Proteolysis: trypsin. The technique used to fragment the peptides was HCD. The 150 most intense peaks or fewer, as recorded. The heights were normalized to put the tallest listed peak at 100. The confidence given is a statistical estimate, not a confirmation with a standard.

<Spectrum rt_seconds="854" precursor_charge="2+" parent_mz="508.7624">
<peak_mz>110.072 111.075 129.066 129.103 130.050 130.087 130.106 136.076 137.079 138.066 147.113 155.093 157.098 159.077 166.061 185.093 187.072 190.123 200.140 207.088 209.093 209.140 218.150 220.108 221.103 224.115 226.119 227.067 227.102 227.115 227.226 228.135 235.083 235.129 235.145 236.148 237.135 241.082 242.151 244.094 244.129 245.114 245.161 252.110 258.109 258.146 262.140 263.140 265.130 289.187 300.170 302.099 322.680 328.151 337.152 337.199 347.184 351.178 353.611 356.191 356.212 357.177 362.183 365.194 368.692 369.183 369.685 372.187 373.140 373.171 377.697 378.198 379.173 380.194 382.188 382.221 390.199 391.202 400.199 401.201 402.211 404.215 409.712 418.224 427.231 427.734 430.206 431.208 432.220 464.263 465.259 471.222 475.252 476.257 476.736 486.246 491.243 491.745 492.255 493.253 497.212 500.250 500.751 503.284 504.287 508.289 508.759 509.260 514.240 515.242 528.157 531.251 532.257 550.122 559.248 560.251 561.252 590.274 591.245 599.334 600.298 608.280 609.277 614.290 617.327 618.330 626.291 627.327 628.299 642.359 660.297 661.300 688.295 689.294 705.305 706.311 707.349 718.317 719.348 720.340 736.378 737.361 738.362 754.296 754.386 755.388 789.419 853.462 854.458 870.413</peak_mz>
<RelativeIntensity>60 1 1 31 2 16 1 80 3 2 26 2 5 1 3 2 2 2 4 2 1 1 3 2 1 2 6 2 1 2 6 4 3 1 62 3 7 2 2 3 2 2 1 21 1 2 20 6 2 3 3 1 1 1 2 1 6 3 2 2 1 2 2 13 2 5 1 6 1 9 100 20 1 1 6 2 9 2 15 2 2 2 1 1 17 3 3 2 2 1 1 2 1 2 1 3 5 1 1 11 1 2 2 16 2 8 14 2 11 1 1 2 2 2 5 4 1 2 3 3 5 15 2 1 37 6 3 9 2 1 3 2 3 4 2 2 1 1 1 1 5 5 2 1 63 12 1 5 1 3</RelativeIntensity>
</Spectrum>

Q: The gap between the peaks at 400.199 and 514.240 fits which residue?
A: Subtraction gives 114.041, which matches the residue mass of asparagine (N) (114.043).

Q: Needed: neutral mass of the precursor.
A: 1015.510 Da [(m/z − 1.00728) × 2].

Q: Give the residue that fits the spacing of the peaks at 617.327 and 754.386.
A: Observed difference: 137.059. Matching residue: histidine (H). Residue mass: 137.059.

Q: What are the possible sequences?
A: YVHNIQDK 0.99

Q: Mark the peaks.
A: 110.072 immonium H, 111.075 immonium H iso1, 129.103 y1-H2O, 130.087 y1-NH3, 130.106 y1-H2O iso1, 136.076 immonium Y, 137.079 immonium Y iso1, 147.113 y1, 200.140 internal NI-CO, 209.140 internal VH-CO, 224.115 internal HN-CO, 228.135 internal NI, 235.145 a2, 236.148 a2 iso1, 237.135 internal VH, 242.151 internal IQ, 244.094 internal QD, 244.129 y2-H2O, 245.114 y2-NH3, 252.110 internal HN, 262.140 y2, 263.140 b2, 351.178 internal VHN, 356.191 internal NIQ, 357.177 internal IQD, 365.194 internal HNI, 368.692 y6-H2O++, 369.183 y6-NH3++, 369.685 y6-NH3++ iso1, 372.187 y3-H2O, 373.171 y3-NH3, 377.697 y6++, 378.198 y6++ iso1, 382.188 b3-H2O, 390.199 y3, 391.202 y3 iso1, 400.199 b3, 401.201 b3 iso1, 418.224 y7-H2O++, 427.231 y7++, 427.734 y7++ iso1, 464.263 internal VHNI, 471.222 internal NIQD, 486.246 a4, 493.253 internal HNIQ, 497.212 b4-NH3, 500.250 p-NH3++, 500.751 p-NH3++ iso1, 503.284 y4, 504.287 y4 iso1, 508.759 p++, 509.260 p++ iso1, 514.240 b4, 515.242 b4 iso1, 599.334 a5, 600.298 y5-NH3, 617.327 y5, 618.330 y5 iso1, 627.327 b5, 736.378 y6-H2O, 754.386 y6, 755.388 y6 iso1, 853.462 y7, 854.458 y7 iso1, 870.413 b7